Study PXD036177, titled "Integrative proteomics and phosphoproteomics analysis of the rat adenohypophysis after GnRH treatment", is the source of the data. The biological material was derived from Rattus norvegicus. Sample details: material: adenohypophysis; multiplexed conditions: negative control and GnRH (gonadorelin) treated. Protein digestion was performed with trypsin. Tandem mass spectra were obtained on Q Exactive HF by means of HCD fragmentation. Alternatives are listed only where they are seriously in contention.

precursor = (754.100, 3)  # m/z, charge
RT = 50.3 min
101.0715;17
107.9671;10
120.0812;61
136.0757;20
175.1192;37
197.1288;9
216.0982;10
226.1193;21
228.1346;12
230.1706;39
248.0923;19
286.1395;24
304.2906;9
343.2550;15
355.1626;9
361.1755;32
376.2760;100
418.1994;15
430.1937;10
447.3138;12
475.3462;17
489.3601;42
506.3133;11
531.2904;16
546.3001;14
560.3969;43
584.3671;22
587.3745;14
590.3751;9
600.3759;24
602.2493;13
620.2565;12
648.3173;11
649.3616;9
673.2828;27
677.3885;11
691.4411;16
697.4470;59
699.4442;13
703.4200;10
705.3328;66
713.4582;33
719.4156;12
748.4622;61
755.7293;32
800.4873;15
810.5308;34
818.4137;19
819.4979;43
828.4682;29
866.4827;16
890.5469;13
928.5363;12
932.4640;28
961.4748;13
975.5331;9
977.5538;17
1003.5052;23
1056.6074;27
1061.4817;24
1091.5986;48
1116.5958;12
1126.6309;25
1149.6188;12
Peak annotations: 376.2760 is y1, 475.3462 is y2, 590.3751 is y3, 719.4156 is y4, 866.4827 is y5, 1091.5986 is y7, 546.3001 is y7^2, 600.3759 is b3, 713.4582 is b4, 800.4873 is b5, 928.5363 is b6, 1056.6074 is b7, 101.0715 is Q immonium, 120.0812 is F immonium, 230.1706 is whole tag
Likeliest peptide: [TMT6plex]-AWLISQQIPQFEDVK[TMT6plex]
Reliability: very high
Monoisotopic mass: 2259.2669 Da
Backbone bonds with an ion: 11 of 14
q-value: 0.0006
Order not fixed by the main ion series: A1-L3, P9-Q10